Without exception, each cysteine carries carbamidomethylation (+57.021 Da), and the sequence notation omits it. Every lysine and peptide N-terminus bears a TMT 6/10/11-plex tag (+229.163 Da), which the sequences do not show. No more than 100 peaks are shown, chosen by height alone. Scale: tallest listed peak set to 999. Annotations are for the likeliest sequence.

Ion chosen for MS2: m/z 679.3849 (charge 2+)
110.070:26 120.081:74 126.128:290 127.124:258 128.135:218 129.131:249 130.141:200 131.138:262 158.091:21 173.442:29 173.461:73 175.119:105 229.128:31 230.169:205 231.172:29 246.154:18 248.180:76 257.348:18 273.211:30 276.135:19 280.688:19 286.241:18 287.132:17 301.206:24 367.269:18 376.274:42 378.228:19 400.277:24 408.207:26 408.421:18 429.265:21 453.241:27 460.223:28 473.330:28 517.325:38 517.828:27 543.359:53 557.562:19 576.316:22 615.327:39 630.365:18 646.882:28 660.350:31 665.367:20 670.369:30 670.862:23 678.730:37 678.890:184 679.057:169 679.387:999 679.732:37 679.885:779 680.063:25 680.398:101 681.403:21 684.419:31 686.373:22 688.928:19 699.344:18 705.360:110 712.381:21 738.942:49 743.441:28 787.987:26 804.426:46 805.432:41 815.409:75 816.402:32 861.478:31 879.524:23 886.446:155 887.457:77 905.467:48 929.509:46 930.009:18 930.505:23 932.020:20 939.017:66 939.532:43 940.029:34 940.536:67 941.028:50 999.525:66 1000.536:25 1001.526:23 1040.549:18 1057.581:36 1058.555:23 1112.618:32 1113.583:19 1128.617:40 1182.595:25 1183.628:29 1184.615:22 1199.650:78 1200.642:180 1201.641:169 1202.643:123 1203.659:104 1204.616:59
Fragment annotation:
679.387 → p++
679.885 → p++ M+1
126.128 → reporter ion
131.138 → reporter ion
127.124 → reporter ion
129.131 → reporter ion
128.135 → reporter ion
230.169 → intact tag
130.141 → reporter ion
886.446 → b7
175.119 → y1
887.457 → b7 M+1
815.409 → b6
999.525 → b8
543.359 → y5
929.509 → y9
615.327 → b4
1057.581 → y10
1112.618 → b9
229.128 → y2-NH3
273.211 → a1
670.369 → p-H2O++
231.172 → intact tag M+1
1183.628 → b10
743.441 → y7
1000.536 → b8 M+1
301.206 → b1
930.505 → y9 M+1
670.862 → p-NH3++
686.373 → b5
429.265 → b2
158.091 → y1-NH3
1040.549 → y10-NH3
246.154 → y2
Rank 1: AQGEAEAILAR (99%)
Mods: only the fixed ones | Formula: C55[13C]4H101N16[15N]O19 | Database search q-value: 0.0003 | Neutral mass: 1356.755 Da

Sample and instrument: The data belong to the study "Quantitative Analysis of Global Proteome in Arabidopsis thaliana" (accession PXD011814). The material is from Arabidopsis thaliana. Quantitative proteomics of Arabidopsis thaliana seedlings comparing the gr1 mutant with wild type. Samples were TMT 6-plex labelled, pooled and fractionated by high pH reverse-phase HPLC, so each run is one fraction of the mixed sample. Recorded for this sample: material: seedling. The protease used was trypsin. Spectra were acquired by HCD fragmentation; the instrument was Q Exactive.